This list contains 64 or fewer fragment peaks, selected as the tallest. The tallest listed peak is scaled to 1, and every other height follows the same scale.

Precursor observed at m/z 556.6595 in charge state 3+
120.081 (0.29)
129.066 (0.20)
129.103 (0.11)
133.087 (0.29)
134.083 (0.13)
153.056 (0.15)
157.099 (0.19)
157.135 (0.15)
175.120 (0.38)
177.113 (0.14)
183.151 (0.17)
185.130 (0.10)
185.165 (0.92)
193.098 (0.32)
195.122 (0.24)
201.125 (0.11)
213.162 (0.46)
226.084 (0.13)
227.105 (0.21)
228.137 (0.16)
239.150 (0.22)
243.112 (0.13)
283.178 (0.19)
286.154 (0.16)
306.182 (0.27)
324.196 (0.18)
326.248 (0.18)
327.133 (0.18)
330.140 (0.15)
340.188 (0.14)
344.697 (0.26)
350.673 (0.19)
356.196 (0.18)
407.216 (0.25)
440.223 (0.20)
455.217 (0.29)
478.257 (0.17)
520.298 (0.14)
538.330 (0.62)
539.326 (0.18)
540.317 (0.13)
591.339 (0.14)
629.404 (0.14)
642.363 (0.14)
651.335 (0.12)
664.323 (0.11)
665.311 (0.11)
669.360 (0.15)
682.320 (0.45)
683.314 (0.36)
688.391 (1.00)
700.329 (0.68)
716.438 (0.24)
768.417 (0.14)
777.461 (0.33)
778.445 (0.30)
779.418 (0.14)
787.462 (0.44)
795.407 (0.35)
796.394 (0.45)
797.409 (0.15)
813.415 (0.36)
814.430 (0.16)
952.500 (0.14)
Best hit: LVPELDTIVPLE(me)STK
Confidence: doubtful, 35%
What each peak is:
y1-H2O	129.10
a2	185.17
b2	213.16
int. PEL	340.19
y6++	344.70
int. PELD	455.22
y4	478.26
y5	591.34
y6	688.39
b7	768.42
y7	787.46

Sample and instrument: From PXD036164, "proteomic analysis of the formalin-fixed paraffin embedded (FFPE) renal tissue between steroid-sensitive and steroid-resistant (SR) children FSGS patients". The sample was prepared from Homo sapiens. Sample details: material: kidney biopsy, formalin-fixed paraffin-embedded; clinical group: focal segmental glomerulosclerosis (children). Proteins were proteolysed with trypsin. How were the spectra acquired? On Q Exactive HF, using HCD.